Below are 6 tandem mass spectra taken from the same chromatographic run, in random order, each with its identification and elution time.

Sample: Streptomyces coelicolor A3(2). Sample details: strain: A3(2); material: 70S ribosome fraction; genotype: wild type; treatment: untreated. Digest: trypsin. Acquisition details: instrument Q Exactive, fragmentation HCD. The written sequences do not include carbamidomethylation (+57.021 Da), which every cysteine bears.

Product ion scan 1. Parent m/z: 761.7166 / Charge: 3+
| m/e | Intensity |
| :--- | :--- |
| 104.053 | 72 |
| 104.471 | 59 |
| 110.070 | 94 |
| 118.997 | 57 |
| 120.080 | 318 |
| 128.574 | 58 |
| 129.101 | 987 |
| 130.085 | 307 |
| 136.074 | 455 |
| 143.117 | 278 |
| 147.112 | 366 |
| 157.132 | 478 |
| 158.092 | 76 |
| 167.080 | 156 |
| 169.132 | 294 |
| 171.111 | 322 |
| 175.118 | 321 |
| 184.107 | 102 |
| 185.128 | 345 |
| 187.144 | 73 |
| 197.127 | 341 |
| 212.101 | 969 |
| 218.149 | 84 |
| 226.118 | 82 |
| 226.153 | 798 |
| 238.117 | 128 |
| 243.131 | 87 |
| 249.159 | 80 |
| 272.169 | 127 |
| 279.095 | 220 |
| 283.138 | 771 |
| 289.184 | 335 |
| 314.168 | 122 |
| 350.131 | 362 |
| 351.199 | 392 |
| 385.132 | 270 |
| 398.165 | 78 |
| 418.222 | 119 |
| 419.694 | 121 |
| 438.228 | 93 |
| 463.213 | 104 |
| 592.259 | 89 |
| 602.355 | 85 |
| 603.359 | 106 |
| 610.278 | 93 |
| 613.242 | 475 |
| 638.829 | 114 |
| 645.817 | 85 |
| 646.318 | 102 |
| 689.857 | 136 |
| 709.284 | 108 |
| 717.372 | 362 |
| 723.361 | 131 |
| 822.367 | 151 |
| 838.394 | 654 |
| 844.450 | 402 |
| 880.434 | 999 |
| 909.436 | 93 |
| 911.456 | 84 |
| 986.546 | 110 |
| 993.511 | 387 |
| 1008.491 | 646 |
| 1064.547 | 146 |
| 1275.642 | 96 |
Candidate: VAPKPDGDLDPNAIYDAIEAAK
Posterior probability: 0.98
Assigned peaks:
y1 147.112
y2 218.149
y3 289.184
y4 418.222
y6 602.355
y7 717.372
y8 880.434
y9 993.511
y10 1064.547
y12 1275.642
y16++ 838.394
b2 171.111
b10 1008.491
b13++ 645.817
y1-H2O 129.101
y1-NH3 130.085
b9-H2O++ 438.228
a2 143.117
int. PNA 283.138
int. AIE 314.168
int. YDA 350.131
int. PDGD 385.132
int. DPNA 398.165
int. AIYD 463.213
int. PKPDGD 610.278
int. PDGDLD 613.242
Imm-Y 136.074
b13++ isotope 646.318
Eluted at 78.1 min

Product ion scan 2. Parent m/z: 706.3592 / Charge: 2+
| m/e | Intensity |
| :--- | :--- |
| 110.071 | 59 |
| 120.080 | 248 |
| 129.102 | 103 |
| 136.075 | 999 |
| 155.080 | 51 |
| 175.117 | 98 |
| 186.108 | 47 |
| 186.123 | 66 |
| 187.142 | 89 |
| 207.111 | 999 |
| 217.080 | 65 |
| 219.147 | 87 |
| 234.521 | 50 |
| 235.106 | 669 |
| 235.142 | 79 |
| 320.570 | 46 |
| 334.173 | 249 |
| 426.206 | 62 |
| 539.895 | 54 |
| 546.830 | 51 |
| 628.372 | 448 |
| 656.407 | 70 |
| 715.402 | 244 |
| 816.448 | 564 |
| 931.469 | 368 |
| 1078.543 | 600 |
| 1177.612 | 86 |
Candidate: AYVFDTSPTALAR
Posterior probability: 0.99
Assigned peaks:
y1 175.117
y6 628.372
y7 715.402
y8 816.448
y9 931.469
y10 1078.543
y11 1177.612
b2 235.106
b3 334.173
a2 207.111
int. DT 217.080
Imm-F 120.080
Imm-Y 136.075
Eluted at 56.7 min

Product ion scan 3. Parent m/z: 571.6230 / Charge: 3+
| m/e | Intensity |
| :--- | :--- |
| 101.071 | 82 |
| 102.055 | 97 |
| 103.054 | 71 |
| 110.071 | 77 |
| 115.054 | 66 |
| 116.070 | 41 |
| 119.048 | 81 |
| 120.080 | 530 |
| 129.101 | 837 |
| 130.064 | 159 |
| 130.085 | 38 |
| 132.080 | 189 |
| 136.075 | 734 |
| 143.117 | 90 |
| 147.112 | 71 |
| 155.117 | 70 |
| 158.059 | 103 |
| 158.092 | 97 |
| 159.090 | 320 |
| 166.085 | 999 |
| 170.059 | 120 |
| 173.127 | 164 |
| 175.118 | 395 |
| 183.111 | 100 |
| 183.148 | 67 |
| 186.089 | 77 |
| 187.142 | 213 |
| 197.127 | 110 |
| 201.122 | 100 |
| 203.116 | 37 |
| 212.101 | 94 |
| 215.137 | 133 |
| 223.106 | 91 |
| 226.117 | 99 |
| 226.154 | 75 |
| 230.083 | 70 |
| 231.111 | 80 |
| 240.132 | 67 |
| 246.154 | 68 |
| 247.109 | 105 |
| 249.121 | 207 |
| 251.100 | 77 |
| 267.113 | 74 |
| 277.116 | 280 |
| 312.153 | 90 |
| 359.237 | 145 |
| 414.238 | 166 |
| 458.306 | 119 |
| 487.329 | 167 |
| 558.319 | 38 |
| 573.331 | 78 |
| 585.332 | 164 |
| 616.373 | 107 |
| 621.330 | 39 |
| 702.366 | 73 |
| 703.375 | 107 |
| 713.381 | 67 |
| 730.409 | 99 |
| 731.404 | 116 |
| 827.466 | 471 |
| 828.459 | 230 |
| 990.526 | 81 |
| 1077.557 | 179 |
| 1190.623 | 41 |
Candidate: VM(ox)FELSYPNEKIAR
Posterior probability: 0.99
Assigned peaks:
y1 175.118
y2 246.154
y3 359.237
y4 487.329
y5 616.373
y6 730.409
y7 827.466
y7++ 414.238
y8 990.526
y9 1077.557
b2 247.109
y1-NH3 158.092
y6-NH3 713.381
b2-CH4SO 183.111
Imm-E 102.055
Imm-F 120.080
Imm-Y 136.075
Eluted at 56.1 min

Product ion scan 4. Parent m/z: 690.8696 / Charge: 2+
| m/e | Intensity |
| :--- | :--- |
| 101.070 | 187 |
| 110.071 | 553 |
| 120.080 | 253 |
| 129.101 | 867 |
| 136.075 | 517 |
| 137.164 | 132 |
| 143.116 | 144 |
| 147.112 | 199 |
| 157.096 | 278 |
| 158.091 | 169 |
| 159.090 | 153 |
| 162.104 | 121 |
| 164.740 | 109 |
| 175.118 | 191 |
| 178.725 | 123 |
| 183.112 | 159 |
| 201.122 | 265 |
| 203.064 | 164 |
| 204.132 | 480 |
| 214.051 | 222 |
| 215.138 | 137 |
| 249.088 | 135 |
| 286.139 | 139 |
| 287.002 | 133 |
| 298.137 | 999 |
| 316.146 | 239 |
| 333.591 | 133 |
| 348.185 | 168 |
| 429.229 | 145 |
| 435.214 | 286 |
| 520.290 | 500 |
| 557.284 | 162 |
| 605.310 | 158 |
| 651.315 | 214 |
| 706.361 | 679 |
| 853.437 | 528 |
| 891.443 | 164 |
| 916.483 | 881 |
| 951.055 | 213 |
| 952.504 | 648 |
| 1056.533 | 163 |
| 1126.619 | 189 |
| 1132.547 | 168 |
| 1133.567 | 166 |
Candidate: DSLIVFTGLSGSGK
Posterior probability: 0.99
Assigned peaks:
y1 147.112
y2 204.132
y4 348.185
y5 435.214
y7 605.310
y8 706.361
y9 853.437
y10 952.504
b2 203.064
b3 316.146
b4 429.229
y1-H2O 129.101
b3-H2O 298.137
Imm-F 120.080
Eluted at 73.9 min

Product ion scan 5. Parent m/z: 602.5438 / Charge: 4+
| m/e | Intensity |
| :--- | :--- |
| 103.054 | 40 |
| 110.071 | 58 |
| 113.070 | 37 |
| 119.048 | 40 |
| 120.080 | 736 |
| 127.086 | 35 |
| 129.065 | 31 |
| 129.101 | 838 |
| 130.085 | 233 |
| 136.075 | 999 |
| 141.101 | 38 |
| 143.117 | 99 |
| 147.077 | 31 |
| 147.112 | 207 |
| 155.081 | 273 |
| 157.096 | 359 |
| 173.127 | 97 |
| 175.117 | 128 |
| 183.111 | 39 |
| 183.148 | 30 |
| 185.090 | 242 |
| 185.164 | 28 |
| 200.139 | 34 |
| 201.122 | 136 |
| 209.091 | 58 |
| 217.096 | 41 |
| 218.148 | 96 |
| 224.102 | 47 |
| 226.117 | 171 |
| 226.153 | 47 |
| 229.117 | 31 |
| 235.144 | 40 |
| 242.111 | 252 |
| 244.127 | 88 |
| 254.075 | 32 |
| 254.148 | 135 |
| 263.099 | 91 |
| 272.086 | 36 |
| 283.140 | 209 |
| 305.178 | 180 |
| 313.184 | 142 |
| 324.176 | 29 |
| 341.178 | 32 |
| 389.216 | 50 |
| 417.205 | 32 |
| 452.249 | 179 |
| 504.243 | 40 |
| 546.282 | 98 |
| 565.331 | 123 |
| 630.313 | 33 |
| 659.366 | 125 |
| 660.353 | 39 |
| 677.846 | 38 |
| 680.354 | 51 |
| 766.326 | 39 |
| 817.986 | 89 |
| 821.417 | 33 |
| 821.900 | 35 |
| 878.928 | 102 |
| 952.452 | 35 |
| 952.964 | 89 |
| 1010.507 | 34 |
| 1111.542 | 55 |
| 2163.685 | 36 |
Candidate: SPGVYFDSSIDKTSDKDIFSAK
Posterior probability: 0.99
Assigned peaks:
y1 147.112
y2 218.148
y3 305.178
y4 452.249
y5 565.331
y6 680.354
y9 1010.507
y10 1111.542
y12++ 677.846
y15++ 821.417
y16++ 878.928
y17++ 952.452
b2 185.090
b3 242.111
b4 341.178
b5 504.243
b7 766.326
y1-H2O 129.101
y1-NH3 130.085
y2-H2O 200.139
y2-NH3 201.122
b3-H2O 224.102
a2 157.096
a4 313.184
int. PG-CO 127.086
int. PG 155.081
int. ID 229.117
int. DK 244.127
int. PGV 254.148
int. FD 263.099
Imm-F 120.080
Imm-Y 136.075
Eluted at 55.7 min

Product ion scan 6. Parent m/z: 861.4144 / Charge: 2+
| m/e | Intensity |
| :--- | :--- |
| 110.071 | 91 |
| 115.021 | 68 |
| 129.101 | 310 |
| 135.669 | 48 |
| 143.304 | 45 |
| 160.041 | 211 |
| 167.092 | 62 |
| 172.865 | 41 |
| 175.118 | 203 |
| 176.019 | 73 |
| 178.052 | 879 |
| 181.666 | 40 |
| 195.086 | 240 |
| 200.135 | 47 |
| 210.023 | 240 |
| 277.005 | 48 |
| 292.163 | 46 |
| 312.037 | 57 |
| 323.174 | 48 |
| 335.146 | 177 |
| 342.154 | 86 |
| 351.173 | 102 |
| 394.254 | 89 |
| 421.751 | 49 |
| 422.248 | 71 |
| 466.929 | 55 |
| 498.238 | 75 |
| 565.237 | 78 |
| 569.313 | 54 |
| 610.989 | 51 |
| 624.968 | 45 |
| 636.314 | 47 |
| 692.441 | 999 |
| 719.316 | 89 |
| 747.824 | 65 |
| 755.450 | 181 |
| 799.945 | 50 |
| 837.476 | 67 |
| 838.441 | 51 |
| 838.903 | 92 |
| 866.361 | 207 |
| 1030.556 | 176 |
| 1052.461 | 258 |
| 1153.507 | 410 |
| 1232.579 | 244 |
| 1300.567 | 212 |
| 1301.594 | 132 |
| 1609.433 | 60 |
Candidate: VKGHFTSVTAETECR
Posterior probability: 0.99
Assigned peaks:
y1 175.118
y2 335.146
y4 565.237
y7 866.361
y9 1052.461
y10 1153.507
y11 1300.567
y12++ 719.316
y13++ 747.824
b4 422.248
b5 569.313
b8-H2O 838.441
a4 394.254
int. GHF 342.154
Imm-H 110.071
Eluted at 13.2 min